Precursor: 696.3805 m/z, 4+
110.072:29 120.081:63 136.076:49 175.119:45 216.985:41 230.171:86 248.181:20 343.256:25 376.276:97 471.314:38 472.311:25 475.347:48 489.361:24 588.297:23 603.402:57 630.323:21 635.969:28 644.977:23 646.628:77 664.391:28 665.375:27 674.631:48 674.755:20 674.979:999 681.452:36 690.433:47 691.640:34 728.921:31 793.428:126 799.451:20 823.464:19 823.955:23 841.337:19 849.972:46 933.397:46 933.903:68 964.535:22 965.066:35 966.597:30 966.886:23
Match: (tmt)-VK(tmt)QEPGTEEEIC(cam)SFSGAVK(tmt)
Conf.: 0.99
Modified residues: a TMT 6/10/11-plex tag on the N-terminus, a TMT 6/10/11-plex tag on K2, carbamidomethylation on C12 and a TMT 6/10/11-plex tag on K19
Chemical formula: C113[13C]12H203N26[15N]3O39S
Calculated mass: 2781.4827 Da
Precursor mass error: +3.6 ppm
Bond coverage: 9 of 18
Neutral mass: 2781.493 Da
Order taken from the database: V1-E4, P5-E8, C12-F14, G16-A17
Peak annotations: 120.081 immonium F, 230.171 cleaved tag, 376.276 y1, 472.311 b4²⁺, 475.347 y2, 603.402 y4, 664.391 b8²⁺, 690.433 y5, 728.921 b9²⁺, 793.428 b10²⁺, 849.972 b11²⁺

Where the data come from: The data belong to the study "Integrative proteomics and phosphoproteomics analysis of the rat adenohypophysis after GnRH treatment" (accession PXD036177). The sample is from Rattus norvegicus. For digestion, trypsin was used. Fragment spectra were generated by HCD and measured on Q Exactive HF.